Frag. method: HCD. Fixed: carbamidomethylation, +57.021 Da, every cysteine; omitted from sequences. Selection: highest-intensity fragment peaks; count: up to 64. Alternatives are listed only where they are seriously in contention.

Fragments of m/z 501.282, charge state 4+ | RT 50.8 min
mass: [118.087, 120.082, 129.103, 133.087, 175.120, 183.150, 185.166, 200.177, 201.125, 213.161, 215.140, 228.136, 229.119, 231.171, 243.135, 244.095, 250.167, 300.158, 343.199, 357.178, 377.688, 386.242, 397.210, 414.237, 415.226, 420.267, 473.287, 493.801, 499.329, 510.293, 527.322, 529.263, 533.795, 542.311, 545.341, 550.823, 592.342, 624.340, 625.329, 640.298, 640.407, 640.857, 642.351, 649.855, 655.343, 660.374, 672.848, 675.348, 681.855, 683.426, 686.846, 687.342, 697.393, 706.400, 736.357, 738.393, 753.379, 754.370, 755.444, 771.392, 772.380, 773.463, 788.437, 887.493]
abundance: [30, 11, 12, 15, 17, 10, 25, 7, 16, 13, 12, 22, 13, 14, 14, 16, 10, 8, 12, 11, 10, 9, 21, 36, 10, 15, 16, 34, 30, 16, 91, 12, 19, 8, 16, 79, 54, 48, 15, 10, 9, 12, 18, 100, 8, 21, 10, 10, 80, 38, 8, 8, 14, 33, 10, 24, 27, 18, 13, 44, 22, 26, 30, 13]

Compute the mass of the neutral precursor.
Mass (neutral) 2001.099 Da, computed as (m/z − 1.00728) × 4.

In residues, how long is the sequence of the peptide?
Its length is 17 residues.

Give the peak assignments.
175.12 = y1 +R, 473.29 = y4 +ANL, 683.43 = y6 +PL, 420.27 = y7(2+) +R, 493.80 = y8(2+) +F, 550.82 = y9(2+) +N, 624.34 = y10(2+) +M(ox), 681.86 = y11(2+) +D, 738.39 = y12(2+) +L, 343.20 = b3 +KVD, 414.24 = b4 +A, 527.32 = b5 +I, 640.41 = b6 +L, 542.31 = y9-NH3(2+), 592.34 = y10-CH4SO(2+), 649.86 = y11-CH4SO(2+), 672.85 = y11-H2O(2+), 706.40 = y12-CH4SO(2+), 397.21 = b4-NH3, 510.29 = b5-NH3, 200.18 = a2, 386.24 = a4, 499.33 = a5, 201.13 = LD-CO internal, 228.14 = NL internal, 229.12 = LD internal, 300.16 = DAI internal, 120.08 = imm. F

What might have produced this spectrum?
1. KVDAILDM(ox)NFRPLANLR, probability 99%